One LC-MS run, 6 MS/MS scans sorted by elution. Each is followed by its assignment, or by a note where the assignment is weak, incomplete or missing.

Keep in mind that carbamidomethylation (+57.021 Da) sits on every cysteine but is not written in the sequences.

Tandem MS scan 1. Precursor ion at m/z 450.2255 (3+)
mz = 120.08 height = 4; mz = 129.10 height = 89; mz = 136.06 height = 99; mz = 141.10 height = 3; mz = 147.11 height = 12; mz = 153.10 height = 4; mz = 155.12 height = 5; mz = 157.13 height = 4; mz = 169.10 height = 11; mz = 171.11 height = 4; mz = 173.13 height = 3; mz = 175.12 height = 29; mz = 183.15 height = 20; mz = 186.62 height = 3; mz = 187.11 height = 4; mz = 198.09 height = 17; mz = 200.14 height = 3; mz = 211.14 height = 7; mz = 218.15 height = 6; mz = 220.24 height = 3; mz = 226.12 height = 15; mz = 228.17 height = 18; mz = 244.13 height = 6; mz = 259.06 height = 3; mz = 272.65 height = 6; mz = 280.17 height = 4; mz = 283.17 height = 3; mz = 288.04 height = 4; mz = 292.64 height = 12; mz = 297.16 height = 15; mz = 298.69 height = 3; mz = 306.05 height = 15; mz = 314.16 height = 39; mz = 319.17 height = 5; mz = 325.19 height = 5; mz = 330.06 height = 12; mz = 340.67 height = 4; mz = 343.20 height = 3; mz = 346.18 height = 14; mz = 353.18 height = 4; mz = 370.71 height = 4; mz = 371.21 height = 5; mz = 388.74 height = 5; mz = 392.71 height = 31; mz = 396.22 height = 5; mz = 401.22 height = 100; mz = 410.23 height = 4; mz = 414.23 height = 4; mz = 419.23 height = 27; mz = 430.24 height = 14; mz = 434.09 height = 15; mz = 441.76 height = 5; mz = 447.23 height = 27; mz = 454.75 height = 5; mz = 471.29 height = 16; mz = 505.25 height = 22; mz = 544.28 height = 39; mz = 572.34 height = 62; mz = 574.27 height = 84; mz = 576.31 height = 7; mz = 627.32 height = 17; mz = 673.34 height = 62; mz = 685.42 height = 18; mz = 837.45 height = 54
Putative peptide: VDKAPLT[Phospho]PTGNR - secure, 99%
Precursor error: -0.1 ppm | Matched intensity: 25% | Bond coverage: 6 of 11 | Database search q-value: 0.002
Annotation: y1 175.12; y3 346.18; y4 447.23; y5 544.28; y5++ 272.65; b3 343.20; b4 414.23; y6-H3PO4 627.32; y6-H3PO4++ 314.16; y7-H3PO4++ 370.71; y8-H3PO4 837.45; y8-H3PO4++ 419.23; y9-H3PO4++ 454.75; y11-H3PO4++ 576.31; b3-H2O 325.19; b4-H2O 396.22; a2 187.11

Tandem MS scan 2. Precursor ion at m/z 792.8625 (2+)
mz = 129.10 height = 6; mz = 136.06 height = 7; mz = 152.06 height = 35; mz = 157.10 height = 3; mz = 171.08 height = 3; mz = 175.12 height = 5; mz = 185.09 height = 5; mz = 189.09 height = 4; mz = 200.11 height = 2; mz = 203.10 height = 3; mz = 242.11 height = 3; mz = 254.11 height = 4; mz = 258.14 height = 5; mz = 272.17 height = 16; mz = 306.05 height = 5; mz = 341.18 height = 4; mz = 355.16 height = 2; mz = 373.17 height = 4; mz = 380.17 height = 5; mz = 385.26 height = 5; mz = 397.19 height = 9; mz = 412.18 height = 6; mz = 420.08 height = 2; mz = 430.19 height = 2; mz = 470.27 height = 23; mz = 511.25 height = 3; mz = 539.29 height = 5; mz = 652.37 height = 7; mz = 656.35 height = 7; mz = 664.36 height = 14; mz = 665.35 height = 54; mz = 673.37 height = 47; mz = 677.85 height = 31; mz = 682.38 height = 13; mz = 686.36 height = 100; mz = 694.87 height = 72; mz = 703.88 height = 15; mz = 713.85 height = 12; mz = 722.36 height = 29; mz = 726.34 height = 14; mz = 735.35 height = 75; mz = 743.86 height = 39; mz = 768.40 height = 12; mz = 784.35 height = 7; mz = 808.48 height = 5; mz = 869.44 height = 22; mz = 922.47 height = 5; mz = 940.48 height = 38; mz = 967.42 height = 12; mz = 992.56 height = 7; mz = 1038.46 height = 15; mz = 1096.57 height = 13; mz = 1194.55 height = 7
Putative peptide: TSTTGVATTQS[Phospho]PTPR - probable, 90%
Precursor error: -5.5 ppm | Matched intensity: 23% | Bond coverage: 7 of 14
Annotation: y1 175.12; y2 272.17; y4 470.27; y8 967.42; y9 1038.46; y11 1194.55; b2 189.09; y5-H3PO4 539.29; y7-H3PO4 768.40; y8-H3PO4 869.44; y9-H3PO4 940.48; y11-H3PO4 1096.57; b2-H2O 171.08; b4-H2O 373.17; b5-H2O 430.19; p-NH3++ 784.35; internal TGV 258.14

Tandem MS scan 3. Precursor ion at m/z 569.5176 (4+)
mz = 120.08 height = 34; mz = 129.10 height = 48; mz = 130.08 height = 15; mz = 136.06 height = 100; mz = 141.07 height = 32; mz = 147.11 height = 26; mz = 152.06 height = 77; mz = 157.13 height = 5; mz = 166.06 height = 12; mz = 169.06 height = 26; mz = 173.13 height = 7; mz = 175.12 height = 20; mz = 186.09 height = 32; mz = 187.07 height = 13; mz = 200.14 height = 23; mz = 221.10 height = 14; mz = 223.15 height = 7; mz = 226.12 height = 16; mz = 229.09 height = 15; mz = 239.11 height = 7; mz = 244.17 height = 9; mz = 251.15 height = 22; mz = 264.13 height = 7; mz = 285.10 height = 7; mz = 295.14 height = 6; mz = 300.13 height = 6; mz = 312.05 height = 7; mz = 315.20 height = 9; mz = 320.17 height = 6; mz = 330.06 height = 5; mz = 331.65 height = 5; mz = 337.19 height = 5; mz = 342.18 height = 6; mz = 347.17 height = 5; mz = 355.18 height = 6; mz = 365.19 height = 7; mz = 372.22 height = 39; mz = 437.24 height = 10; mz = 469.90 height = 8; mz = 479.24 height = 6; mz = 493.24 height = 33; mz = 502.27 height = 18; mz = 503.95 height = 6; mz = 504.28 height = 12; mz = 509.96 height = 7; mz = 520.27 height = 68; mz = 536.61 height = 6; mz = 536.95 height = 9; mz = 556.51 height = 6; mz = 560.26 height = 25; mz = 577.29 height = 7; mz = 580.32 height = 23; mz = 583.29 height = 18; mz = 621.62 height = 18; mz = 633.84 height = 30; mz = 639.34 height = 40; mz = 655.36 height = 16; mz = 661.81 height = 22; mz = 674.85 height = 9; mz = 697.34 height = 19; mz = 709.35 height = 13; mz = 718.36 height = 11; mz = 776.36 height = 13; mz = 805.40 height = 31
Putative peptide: ANNIHSSPSFTHLDKSS[Phospho]PQK - uncertain, 50% or ANNIHSSPSFTHLDKS[Phospho]SPQK - outside chance, 15% or ANNIHSSPS[Phospho]FTHLDKSSPQK - outside chance, 15% or ANNIHSS[Phospho]PSFTHLDKSSPQK - outside chance, 10% or anything else - outside chance, 10%
Too few site-determining ions to place the modification firmly.
Annotation, assuming the first: y1 147.11; y3 372.22; y9++ 560.26; y13++ 776.36; y16+++ 621.62; y18+++ 697.34; b2 186.09; b3 300.13; y1-H2O 129.10; y1-NH3 130.08; b2-NH3 169.06; internal NNI 342.18; internal NIH 365.19; internal NNIH 479.24; imm(F) 120.08

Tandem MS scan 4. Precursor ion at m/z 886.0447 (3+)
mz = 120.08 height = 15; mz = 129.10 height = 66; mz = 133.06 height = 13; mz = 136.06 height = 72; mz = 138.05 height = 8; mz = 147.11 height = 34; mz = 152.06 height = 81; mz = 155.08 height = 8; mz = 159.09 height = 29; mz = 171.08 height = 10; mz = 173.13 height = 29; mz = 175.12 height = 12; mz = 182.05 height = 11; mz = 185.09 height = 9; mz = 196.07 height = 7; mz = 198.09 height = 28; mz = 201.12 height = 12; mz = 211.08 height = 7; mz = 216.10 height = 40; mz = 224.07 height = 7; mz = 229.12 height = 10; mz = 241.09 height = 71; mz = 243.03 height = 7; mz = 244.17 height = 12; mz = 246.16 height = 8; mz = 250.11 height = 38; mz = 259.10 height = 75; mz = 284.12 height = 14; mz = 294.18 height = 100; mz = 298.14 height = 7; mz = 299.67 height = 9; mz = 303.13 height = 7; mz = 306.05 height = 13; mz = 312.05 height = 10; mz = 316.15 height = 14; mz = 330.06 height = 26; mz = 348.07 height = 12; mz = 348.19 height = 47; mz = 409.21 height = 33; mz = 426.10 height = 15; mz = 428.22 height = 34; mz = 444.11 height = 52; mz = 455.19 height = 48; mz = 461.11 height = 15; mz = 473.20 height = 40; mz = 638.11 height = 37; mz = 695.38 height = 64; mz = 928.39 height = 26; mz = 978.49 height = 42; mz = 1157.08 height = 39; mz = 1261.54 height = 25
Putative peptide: none found

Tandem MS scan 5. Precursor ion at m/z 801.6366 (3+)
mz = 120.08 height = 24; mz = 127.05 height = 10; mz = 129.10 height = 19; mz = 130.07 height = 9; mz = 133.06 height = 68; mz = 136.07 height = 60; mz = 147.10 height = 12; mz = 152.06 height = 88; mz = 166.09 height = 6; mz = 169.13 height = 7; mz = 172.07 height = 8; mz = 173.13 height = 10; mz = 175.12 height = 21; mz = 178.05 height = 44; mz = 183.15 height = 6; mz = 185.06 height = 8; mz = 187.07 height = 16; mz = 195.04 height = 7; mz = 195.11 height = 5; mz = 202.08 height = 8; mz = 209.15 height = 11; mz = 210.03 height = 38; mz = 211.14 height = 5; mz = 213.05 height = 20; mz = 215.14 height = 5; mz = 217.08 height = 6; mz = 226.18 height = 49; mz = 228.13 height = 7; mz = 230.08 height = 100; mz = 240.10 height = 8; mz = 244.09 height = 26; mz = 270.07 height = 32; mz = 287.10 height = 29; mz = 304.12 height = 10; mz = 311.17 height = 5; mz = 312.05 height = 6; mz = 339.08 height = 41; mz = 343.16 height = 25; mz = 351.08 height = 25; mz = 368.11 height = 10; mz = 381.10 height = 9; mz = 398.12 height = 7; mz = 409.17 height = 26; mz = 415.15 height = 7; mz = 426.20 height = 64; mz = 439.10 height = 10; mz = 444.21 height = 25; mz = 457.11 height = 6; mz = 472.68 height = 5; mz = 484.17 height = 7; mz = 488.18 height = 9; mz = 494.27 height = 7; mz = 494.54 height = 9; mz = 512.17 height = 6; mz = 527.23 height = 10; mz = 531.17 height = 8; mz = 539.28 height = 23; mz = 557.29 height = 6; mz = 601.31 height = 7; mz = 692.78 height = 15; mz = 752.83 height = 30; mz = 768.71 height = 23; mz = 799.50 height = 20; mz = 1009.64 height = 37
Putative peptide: unknown

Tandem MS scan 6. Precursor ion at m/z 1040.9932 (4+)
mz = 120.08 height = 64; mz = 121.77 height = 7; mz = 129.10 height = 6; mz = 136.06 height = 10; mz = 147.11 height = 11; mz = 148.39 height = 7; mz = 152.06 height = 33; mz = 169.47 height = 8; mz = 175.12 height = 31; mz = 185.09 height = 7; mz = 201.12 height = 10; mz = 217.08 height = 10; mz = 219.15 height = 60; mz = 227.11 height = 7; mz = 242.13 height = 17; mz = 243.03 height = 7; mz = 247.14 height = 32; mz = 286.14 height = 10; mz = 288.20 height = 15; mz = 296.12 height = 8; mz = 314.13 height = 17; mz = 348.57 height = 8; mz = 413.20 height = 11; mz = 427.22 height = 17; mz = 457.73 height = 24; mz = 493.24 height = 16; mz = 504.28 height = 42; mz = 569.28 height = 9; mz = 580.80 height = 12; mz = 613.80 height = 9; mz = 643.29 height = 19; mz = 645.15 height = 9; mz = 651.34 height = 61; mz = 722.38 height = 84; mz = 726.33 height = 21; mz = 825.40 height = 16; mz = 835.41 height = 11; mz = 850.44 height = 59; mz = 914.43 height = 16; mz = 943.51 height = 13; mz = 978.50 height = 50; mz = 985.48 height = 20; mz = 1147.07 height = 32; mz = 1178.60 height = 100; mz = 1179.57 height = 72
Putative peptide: VFPSEITDTVAASTAQSPGM[Oxidation]NLSHSAS[Phospho]SLSLQQAFSELR - outside chance, 25% or VFPSEITDTVAASTAQSPGM[Oxidation]NLSHS[Phospho]ASSLSLQQAFSELR - outside chance, 20% or VFPSEITDTVAASTAQSPGM[Oxidation]NLS[Phospho]HSASSLSLQQAFSELR - outside chance, 20% or VFPSEITDTVAASTAQSPGM[Oxidation]NLSHSASS[Phospho]LSLQQAFSELR - outside chance, 15% or anything else - outside chance, 20%
Too few site-determining ions to place the modification firmly.
Annotation, assuming the first: y1 175.12; y2 288.20; y4 504.28; y5 651.34; y6 722.38; y7 850.44; y8 978.50; y10 1178.60; y17+++ 643.29; b2 247.14; y10-H2O++ 580.80; y22-H3PO4++ 1179.57; a2 219.15; internal PS 185.09; internal TV 201.12; internal SE 217.08; internal PSE-H2O 296.12; internal PSE 314.13; internal PSEI 427.22; imm(F) 120.08

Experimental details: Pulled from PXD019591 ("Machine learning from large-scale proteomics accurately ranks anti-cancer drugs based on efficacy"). The material is from Homo sapiens. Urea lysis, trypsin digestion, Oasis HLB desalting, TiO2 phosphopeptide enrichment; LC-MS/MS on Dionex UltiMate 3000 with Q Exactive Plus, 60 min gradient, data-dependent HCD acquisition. Sample conditions: material: cancer cell line. enzyme=trypsin. Data were collected on Q Exactive Plus.